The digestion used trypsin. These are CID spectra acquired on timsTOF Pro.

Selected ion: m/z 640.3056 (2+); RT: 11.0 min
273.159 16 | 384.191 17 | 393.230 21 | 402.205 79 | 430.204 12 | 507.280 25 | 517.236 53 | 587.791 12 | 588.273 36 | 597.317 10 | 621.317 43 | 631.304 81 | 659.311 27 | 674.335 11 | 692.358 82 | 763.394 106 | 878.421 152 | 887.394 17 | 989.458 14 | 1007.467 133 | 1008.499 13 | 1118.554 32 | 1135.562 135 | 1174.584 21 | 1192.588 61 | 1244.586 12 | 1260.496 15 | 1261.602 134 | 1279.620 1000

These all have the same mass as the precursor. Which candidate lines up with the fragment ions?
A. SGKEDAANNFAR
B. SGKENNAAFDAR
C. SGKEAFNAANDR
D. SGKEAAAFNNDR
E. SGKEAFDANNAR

A: SGKEDAANNFAR.

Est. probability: 99%
Matched peaks: 393.230 [y3], 507.280 [y4], 621.317 [y5], 692.358 [y6], 763.394 [y7], 878.421 [y8], 1007.467 [y9], 1135.562 [y10], 1192.588 [y11], 273.159 [b3], 402.205 [b4], 517.236 [b5], 588.273 [b6], 659.311 [b7], 887.394 [b9], 989.458 [y9-H2O], 1118.554 [y10-NH3], 1174.584 [y11-H2O], 587.791 [y11-H2O(2+)], 384.191 [b4-H2O], 631.304 [parent-H2O(2+)], 1279.620 [parent]